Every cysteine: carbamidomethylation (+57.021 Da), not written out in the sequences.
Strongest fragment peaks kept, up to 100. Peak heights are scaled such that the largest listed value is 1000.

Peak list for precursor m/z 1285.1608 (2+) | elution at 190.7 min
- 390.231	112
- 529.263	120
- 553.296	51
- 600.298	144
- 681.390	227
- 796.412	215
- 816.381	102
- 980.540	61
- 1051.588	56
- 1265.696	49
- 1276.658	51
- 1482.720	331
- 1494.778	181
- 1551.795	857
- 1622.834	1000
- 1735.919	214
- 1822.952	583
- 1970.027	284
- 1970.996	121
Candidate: AIADSAAFSIAGGGDTLAAIDKYGVSK (0.99)
Modified residues: none
Monoisotopic mass: 2568.3071 Da
Precursor error: -0.0 ppm
Explained intensity: 90%
Bond coverage: 14 of 26
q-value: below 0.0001
Taxon: Pseudomonas putida
Measured neutral mass: 2568.307 Da
Peak identities:
mz,ion
390.231,y4+
553.296,y5+
681.390,y6+
796.412,y7+
980.540,y9+
1051.588,y10+
1265.696,y12+
1494.778,y15+
1551.795,y16+
1622.834,y17+
1735.919,y18+
1822.952,y19+
1970.027,y20+
529.263,b6+
600.298,b7+
816.381,b9-H2O+
1276.658,precursor-NH3++

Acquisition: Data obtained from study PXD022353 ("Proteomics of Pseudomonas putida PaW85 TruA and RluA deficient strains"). Organism of origin: Pseudomonas putida KT2440. Sample conditions: strain: PaW85 (KT2440 isogenic); material: whole cells; genotype: rluA deletion; medium: M9 glucose + casamino acids; time: mid-log phase. The peptides come from proteins digested with trypsin. Spectrometer: LTQ Orbitrap XL.